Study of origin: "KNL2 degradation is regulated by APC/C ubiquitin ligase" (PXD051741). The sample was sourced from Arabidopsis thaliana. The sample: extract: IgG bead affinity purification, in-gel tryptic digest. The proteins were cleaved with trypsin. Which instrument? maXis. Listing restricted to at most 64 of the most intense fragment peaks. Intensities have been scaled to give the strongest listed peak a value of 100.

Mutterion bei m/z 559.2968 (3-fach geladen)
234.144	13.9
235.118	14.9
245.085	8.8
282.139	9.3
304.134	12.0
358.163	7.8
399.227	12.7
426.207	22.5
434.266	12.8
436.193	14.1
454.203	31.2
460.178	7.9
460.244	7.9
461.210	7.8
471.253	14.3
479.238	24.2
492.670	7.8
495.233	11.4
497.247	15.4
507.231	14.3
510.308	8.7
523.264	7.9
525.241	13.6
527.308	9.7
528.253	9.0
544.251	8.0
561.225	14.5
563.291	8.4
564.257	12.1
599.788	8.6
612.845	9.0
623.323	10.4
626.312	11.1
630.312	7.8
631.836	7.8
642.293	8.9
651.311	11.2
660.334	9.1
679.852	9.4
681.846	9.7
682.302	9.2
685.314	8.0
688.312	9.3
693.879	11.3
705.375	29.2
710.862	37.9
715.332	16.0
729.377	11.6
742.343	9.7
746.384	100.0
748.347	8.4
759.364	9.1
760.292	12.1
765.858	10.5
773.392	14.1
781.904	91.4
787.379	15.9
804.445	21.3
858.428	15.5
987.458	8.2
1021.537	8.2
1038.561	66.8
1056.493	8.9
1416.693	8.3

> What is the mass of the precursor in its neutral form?
The expression (m/z − 1.00728) × 3 evaluates to 1674.869 Da.

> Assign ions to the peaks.
746.384 = y15++; 781.904 = y16++; 1038.561 = y10; 710.862 = y14++; 705.375 = y7; 804.445 = y8; 235.118 = internal HP; 471.253 = y9++; 773.392 = y16-NH3++; 234.144 = y2; 434.266 = y4; 623.323 = y12-NH3++; 1021.537 = y10-NH3; 631.836 = y12++

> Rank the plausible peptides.
IAASASHPHVAAESLSK
Chance of being right: 99%

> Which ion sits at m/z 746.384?
The m/z 746.384 peak is y15++, meaning the last 15 residues (ASASHPHVAAESLSK), charge 2+.